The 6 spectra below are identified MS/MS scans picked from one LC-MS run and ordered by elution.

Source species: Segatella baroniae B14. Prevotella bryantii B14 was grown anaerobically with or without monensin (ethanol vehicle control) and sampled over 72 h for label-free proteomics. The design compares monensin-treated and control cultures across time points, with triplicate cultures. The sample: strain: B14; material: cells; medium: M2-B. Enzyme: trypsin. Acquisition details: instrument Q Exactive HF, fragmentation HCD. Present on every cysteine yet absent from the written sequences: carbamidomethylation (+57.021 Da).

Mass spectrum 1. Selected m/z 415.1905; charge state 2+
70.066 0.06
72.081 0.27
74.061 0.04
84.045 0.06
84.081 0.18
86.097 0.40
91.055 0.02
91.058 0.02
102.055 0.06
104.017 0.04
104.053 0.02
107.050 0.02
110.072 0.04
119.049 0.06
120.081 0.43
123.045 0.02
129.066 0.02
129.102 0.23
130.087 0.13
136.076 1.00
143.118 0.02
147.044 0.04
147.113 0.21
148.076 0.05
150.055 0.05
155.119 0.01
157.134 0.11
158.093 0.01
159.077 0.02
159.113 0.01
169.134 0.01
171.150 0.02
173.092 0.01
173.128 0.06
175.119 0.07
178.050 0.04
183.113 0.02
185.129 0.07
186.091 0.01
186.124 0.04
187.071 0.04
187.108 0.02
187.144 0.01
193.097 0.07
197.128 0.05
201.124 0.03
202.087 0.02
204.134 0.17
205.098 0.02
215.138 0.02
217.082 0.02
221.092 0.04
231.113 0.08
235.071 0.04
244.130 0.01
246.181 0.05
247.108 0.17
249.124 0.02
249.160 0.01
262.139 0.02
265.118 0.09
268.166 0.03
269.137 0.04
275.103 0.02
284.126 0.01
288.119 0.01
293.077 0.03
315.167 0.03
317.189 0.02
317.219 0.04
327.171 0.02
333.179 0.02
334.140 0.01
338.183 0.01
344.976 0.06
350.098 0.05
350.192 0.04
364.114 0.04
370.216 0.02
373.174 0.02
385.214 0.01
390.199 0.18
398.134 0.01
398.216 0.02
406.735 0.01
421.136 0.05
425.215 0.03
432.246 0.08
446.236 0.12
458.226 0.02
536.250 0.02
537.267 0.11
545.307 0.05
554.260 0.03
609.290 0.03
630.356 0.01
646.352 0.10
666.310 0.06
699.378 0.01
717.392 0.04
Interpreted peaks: [(147.113, "y1"), (204.134, "y2"), (333.179, "y3"), (390.199, "y4"), (537.267, "y5"), (269.137, "y5(2+)"), (129.102, "y1-H2O"), (130.087, "y1-NH3"), (186.124, "y2-H2O"), (187.108, "y2-NH3"), (315.167, "y3-H2O"), (373.174, "y4-NH3"), (275.103, "b2-H2O"), (102.055, "a1"), (265.118, "a2"), (334.140, "internal-FGE"), (84.045, "imm(E-H2O)"), (84.081, "imm(K-NH3)"), (120.081, "imm(F)"), (136.076, "imm(Y)")]
First choice: EYFGEGK
Probability correct: 99%
Explained intensity: 47%
Cleavages seen: 5 of 6
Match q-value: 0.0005

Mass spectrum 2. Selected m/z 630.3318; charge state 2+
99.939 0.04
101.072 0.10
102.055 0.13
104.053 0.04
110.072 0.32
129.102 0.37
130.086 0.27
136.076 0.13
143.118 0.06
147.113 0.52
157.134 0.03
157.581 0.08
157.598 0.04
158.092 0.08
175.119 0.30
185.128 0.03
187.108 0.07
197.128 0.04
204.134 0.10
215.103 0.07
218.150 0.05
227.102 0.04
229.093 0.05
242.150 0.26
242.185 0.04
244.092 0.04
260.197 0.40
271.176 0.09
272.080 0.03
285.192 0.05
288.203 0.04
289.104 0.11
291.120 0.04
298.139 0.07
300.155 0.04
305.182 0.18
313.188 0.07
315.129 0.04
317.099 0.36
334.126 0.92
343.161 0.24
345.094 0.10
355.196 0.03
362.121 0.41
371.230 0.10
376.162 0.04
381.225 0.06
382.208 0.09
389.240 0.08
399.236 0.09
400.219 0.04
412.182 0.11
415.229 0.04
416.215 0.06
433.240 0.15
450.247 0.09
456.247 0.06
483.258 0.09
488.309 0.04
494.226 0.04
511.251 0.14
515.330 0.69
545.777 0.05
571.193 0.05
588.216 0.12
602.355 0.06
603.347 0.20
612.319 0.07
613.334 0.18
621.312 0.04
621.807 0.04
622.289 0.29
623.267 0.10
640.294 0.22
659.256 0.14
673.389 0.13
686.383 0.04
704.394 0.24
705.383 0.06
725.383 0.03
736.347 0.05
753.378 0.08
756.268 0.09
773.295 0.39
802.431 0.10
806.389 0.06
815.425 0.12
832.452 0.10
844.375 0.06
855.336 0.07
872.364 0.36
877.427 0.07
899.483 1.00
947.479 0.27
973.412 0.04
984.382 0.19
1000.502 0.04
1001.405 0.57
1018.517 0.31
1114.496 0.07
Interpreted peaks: [(147.113, "y1"), (204.134, "y2"), (305.182, "y3"), (433.240, "y4"), (603.347, "y6"), (704.394, "y7"), (832.452, "y8"), (947.479, "y9"), (1018.517, "y10"), (242.150, "b3"), (313.188, "b4"), (129.102, "y1-H2O"), (130.086, "y1-NH3"), (187.108, "y2-NH3"), (415.229, "y4-H2O"), (416.215, "y4-NH3"), (686.383, "y7-H2O"), (815.425, "y8-NH3"), (1000.502, "y10-H2O"), (640.294, "b7-NH3"), (101.072, "a2"), (285.192, "a4"), (300.155, "internal-IAD"), (315.129, "internal-ADQ"), (400.219, "internal-QTGI")]
First choice: AGIADQTGIQTGK
Probability correct: 99%
Explained intensity: 27%
Cleavages seen: 9 of 12
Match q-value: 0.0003

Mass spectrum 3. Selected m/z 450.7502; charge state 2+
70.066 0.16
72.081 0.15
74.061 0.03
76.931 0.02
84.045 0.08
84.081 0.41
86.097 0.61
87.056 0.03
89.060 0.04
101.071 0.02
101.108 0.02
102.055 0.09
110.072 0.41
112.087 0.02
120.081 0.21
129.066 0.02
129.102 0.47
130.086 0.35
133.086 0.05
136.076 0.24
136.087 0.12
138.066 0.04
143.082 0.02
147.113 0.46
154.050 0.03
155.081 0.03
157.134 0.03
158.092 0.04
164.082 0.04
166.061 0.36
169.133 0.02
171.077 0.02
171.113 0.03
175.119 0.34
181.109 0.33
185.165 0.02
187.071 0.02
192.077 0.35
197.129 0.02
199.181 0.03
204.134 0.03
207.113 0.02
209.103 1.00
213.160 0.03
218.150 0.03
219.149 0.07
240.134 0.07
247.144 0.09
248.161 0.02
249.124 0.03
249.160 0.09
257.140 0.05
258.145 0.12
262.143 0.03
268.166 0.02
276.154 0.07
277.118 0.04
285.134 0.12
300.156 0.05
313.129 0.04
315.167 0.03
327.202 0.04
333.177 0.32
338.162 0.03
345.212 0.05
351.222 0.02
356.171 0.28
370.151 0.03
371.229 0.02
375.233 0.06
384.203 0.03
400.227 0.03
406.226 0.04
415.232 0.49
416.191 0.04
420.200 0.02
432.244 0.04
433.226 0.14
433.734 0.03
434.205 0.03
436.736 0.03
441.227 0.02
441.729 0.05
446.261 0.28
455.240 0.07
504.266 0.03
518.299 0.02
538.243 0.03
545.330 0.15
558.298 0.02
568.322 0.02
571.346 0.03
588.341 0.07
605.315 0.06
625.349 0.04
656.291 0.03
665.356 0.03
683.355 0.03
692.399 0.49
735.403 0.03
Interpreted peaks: [(147.113, "y1"), (276.154, "y2"), (333.177, "y3"), (446.261, "y4"), (545.330, "y5"), (692.399, "y6"), (415.232, "y7(2+)"), (209.103, "b2"), (356.171, "b3"), (455.240, "b4"), (568.322, "b5"), (625.349, "b6"), (129.102, "y1-H2O"), (130.086, "y1-NH3"), (258.145, "y2-H2O"), (315.167, "y3-H2O"), (406.226, "y7-H2O(2+)"), (338.162, "b3-H2O"), (181.109, "a2"), (171.113, "internal-LG"), (185.165, "internal-VL-CO"), (187.071, "internal-GE"), (213.160, "internal-VL"), (219.149, "internal-FV-CO"), (247.144, "internal-FV"), (257.140, "internal-HF-CO"), (285.134, "internal-HF"), (300.156, "internal-LGE"), (384.203, "internal-HFV"), (72.081, "imm(V)"), (84.045, "imm(E-H2O)"), (84.081, "imm(K-NH3)"), (86.097, "imm(L/I)"), (101.108, "imm(K)"), (102.055, "imm(E)"), (110.072, "imm(H)"), (120.081, "imm(F)")]
First choice: AHFVLGEK
Probability correct: 99%
Explained intensity: 68%
Cleavages seen: 7 of 7
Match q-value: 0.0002

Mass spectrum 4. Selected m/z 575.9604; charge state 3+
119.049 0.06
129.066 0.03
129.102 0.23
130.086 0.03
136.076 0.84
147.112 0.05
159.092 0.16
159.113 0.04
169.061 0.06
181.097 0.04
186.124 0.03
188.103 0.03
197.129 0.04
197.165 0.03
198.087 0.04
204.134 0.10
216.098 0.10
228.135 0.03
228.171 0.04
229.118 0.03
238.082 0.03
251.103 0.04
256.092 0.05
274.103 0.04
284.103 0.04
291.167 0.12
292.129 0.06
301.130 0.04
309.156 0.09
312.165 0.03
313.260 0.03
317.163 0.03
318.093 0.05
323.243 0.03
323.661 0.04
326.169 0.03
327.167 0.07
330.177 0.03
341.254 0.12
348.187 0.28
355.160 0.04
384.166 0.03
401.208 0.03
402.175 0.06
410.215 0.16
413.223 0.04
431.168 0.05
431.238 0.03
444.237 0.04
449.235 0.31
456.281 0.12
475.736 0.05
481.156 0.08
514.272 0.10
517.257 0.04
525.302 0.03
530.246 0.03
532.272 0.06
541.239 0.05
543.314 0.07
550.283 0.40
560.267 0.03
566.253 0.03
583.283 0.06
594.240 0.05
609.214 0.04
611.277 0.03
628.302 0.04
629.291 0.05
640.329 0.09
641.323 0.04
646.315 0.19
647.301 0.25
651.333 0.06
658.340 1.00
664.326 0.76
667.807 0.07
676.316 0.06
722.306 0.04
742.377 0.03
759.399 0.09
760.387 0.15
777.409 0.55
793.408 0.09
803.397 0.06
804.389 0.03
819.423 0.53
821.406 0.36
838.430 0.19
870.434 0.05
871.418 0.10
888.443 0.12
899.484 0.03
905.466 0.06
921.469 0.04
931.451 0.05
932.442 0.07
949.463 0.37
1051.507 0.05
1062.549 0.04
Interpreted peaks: [(147.112, "y1"), (204.134, "y2"), (291.167, "y3"), (348.187, "y4"), (449.235, "y5"), (550.283, "y6"), (664.326, "y7"), (777.409, "y8"), (905.466, "y9"), (228.171, "b2"), (341.254, "b3"), (456.281, "b4"), (543.314, "b5"), (658.340, "b6"), (821.406, "b7"), (949.463, "b8"), (1062.549, "b9"), (129.102, "y1-H2O"), (130.086, "y1-NH3"), (186.124, "y2-H2O"), (330.177, "y4-H2O"), (532.272, "y6-H2O"), (646.315, "y7-H2O"), (647.301, "y7-NH3"), (323.661, "y7-H2O(2+)"), (759.399, "y8-H2O"), (760.387, "y8-NH3"), (888.443, "y9-NH3"), (444.237, "y9-H2O(2+)"), (1051.507, "y10-NH3"), (583.283, "y11-H2O(2+)"), (323.243, "b3-H2O"), (525.302, "b5-H2O"), (640.329, "b6-H2O"), (803.397, "b7-H2O"), (931.451, "b8-H2O"), (932.442, "b8-NH3"), (313.260, "a3"), (793.408, "a7"), (921.469, "a8"), (188.103, "internal-NT-CO"), (198.087, "internal-NT-H2O"), (216.098, "internal-NT"), (228.135, "internal-LN"), (229.118, "internal-ID"), (292.129, "internal-YQ"), (318.093, "internal-DSD"), (481.156, "internal-DSDY"), (136.076, "imm(Y)")]
First choice: KVIDSDYQLNTTGSGK
Probability correct: 99%
Explained intensity: 72%
Cleavages seen: 14 of 15
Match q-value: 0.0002

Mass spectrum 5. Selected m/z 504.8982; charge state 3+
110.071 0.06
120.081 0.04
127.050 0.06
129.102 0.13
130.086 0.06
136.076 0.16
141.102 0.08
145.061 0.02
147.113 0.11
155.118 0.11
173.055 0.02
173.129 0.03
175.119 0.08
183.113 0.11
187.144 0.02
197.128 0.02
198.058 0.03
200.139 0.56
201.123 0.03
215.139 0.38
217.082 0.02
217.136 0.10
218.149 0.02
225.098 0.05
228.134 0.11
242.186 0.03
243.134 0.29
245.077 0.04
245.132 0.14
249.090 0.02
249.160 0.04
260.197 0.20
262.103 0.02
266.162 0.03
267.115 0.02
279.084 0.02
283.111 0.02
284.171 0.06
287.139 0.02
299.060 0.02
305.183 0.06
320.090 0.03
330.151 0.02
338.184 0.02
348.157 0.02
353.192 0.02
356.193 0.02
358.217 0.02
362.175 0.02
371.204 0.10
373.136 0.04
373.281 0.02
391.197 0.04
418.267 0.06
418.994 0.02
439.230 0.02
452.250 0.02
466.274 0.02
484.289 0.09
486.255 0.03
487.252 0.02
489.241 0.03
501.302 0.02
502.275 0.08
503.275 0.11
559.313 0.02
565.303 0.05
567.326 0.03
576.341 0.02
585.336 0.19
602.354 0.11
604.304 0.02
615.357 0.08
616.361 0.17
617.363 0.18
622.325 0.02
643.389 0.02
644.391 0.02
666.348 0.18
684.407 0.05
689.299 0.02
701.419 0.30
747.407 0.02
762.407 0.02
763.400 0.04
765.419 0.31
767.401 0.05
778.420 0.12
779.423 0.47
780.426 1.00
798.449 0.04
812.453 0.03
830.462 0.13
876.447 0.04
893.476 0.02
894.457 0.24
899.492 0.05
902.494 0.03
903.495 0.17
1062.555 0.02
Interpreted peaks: [(147.113, "y1"), (284.171, "y2"), (371.204, "y3"), (484.289, "y4"), (585.336, "y5"), (684.407, "y6"), (798.449, "y7"), (899.492, "y8"), (1062.555, "y9"), (173.055, "b2"), (320.090, "b3"), (129.102, "y1-H2O"), (130.086, "y1-NH3"), (266.162, "y2-H2O"), (353.192, "y3-H2O"), (466.274, "y4-H2O"), (567.326, "y5-H2O"), (780.426, "y7-H2O"), (145.061, "a2"), (338.184, "internal-LSH"), (439.230, "internal-TLSH"), (110.071, "imm(H)"), (136.076, "imm(Y)")]
First choice: GDM[+15.9949]MYTNVTLSHK
Probability correct: 85%
Also possible: GDMM[+15.9949]YTNVTLSHK (10%)
Explained intensity: 27%
Cleavages seen: 11 of 12
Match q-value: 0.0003
Probably co-isolated: IEVTM[+15.9949]LSAK, 2+, precursor 504.28. Ions: y2 218.149, b2 243.134, y3 305.183, y4 418.267, y5 565.303, y6 666.348, y7 765.419, y8 894.457

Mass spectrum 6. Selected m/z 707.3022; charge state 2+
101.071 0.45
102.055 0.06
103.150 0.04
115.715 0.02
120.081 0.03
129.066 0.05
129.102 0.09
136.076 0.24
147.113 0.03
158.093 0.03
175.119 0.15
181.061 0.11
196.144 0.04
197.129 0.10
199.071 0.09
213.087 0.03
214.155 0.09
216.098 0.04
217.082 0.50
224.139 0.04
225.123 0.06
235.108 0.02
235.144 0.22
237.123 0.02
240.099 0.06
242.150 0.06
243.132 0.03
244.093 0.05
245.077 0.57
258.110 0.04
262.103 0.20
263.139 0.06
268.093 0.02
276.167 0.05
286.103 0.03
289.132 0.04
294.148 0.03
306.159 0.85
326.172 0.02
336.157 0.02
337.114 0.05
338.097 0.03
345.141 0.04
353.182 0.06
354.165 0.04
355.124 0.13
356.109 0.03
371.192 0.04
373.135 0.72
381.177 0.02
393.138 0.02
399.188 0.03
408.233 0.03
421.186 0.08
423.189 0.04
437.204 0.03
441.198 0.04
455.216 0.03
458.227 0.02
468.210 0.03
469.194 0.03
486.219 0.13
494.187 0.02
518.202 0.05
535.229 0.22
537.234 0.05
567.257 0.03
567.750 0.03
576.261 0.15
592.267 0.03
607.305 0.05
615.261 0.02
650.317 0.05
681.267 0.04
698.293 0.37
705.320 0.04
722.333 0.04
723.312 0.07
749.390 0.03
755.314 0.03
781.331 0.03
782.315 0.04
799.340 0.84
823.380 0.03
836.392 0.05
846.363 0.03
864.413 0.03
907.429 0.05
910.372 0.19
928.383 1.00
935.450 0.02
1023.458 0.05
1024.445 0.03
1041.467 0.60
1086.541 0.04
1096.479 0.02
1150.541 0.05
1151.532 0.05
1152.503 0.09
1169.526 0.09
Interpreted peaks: [(175.119, "y1"), (306.159, "y2"), (421.186, "y3"), (535.229, "y4"), (698.293, "y5"), (799.340, "y6"), (928.383, "y7"), (1041.467, "y8"), (1169.526, "y9"), (245.077, "b2"), (373.135, "b3"), (486.219, "b4"), (615.261, "b5"), (158.093, "y1-NH3"), (289.132, "y2-NH3"), (518.202, "y4-NH3"), (681.267, "y5-NH3"), (781.331, "y6-H2O"), (782.315, "y6-NH3"), (910.372, "y7-H2O"), (1023.458, "y8-H2O"), (1024.445, "y8-NH3"), (1152.503, "y9-NH3"), (576.261, "y9-H2O(2+)"), (355.124, "b3-H2O"), (356.109, "b3-NH3"), (468.210, "b4-H2O"), (469.194, "b4-NH3"), (217.082, "a2"), (345.141, "a3"), (458.227, "a4"), (214.155, "internal-QL-CO"), (225.123, "internal-LE-H2O"), (240.099, "internal-EQ-H2O"), (242.150, "internal-QL"), (243.132, "internal-LE"), (258.110, "internal-EQ"), (353.182, "internal-EQL-H2O"), (371.192, "internal-EQL"), (393.138, "internal-YND"), (494.187, "internal-TYND"), (101.071, "imm(Q)"), (102.055, "imm(E)"), (136.076, "imm(Y)")]
First choice: DEQLETYNDMR
Probability correct: 99%
Explained intensity: 76%
Cleavages seen: 9 of 10
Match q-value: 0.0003
Probably co-isolated: YVTNADVLNEM[+15.9949]K, 2+, precursor 706.84. Ions: y1 147.113, b2 263.139, y2 294.148, y3 423.189, y4 537.234, y5 650.317, y6 749.390, y7 864.413, y8 935.450, y10 1150.541